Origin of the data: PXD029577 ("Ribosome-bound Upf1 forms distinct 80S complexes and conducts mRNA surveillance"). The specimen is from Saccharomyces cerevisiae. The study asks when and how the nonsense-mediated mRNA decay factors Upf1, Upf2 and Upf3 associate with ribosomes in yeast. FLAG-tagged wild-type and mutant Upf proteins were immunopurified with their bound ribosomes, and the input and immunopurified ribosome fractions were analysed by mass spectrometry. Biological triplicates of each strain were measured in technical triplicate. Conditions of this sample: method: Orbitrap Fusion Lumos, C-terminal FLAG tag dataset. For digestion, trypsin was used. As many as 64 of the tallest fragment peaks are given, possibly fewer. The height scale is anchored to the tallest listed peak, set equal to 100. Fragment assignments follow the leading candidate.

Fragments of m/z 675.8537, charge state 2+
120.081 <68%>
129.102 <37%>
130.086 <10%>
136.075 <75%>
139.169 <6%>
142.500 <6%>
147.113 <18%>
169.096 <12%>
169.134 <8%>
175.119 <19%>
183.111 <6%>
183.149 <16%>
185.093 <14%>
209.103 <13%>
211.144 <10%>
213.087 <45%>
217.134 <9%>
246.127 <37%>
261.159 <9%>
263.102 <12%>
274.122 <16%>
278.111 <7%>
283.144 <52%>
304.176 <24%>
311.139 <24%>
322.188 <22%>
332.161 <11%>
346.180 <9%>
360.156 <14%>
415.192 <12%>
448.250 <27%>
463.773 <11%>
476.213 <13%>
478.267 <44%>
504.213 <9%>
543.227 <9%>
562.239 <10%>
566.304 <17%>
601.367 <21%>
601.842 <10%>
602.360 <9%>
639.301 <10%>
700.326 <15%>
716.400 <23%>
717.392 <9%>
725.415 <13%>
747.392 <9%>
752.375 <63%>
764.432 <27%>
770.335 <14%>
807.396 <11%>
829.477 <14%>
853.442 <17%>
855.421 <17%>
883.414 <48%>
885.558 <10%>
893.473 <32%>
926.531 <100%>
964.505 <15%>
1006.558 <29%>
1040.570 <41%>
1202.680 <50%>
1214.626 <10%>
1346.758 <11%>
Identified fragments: {"y(1) +R": 175.12, "y(5)": 601.37, "y(6) +D": 716.40, "y(7) +L": 829.48, "y(8) +P": 926.53, "y(8)++": 463.77, "y(9) +N": 1040.57, "b(2) +FY": 311.14, "a(2)": 283.14, "F immonium": 120.08, "Y immonium": 136.08}
Peptide: FYNPLDEALLR - very strong
Modified residues: none; Formula: C63H95N15O18; Precursor error: -3.8 ppm; Explained intensity: 32%; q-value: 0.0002; Taxon: Saccharomyces cerevisiae; Stretches of unproven order: F1-Y2, E7-L10